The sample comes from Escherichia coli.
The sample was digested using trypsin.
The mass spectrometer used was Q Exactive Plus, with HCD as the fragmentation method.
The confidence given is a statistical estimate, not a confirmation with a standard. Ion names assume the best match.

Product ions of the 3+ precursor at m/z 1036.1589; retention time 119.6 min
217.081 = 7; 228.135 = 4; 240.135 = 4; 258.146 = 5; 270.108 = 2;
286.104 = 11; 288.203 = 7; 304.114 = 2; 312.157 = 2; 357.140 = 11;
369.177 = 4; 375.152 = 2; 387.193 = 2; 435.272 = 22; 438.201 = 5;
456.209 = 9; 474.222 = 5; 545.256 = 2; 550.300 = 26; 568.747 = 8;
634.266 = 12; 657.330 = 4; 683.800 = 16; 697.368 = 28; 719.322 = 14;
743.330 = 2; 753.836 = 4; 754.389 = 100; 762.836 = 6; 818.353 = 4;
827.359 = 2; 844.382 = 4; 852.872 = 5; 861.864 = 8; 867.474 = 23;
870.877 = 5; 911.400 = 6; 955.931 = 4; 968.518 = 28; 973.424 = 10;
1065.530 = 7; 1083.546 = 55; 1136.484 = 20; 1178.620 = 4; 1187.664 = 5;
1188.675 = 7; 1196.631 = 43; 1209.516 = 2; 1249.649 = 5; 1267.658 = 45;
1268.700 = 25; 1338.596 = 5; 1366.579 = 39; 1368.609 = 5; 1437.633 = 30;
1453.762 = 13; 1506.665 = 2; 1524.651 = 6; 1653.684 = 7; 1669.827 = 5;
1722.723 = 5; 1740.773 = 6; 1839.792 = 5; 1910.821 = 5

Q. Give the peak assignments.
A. [(217.081, "internal-SE"), (240.135, "internal-VAS-H2O"), (258.146, "internal-VAS"), (286.104, "internal-SES-H2O"), (288.203, "y2"), (304.114, "internal-SES"), (375.152, "internal-ASES"), (435.272, "y3"), (550.300, "y4"), (568.747, "b9 2+"), (634.266, "b10 2+"), (683.800, "b11 2+"), (697.368, "y5"), (719.322, "b12 2+"), (743.330, "b6"), (753.836, "b13-H2O 2+"), (754.389, "y6"), (762.836, "b13 2+"), (818.353, "b14-H2O 2+"), (827.359, "b14 2+"), (844.382, "b7"), (861.864, "b15-H2O 2+"), (867.474, "y7"), (870.877, "b15 2+"), (911.400, "b16-H2O 2+"), (955.931, "b17 2+"), (968.518, "y8"), (973.424, "b8"), (1065.530, "y9-H2O"), (1083.546, "y9"), (1136.484, "b9"), (1178.620, "y10-H2O"), (1196.631, "y10"), (1249.649, "y11-H2O"), (1267.658, "y11"), (1338.596, "a11"), (1366.579, "b11"), (1437.633, "b12"), (1453.762, "y13"), (1506.665, "b13-H2O"), (1524.651, "b13"), (1653.684, "b14"), (1669.827, "y15"), (1722.723, "b15-H2O"), (1839.792, "b16"), (1910.821, "b17")]

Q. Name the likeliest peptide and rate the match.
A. DIDENRTEYMVASESVALDTLGFDFLR (very strong)

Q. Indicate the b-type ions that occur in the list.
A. b6, b7, b8, b9, b10, b11, b12, b13, b14, b15, b16 and b17.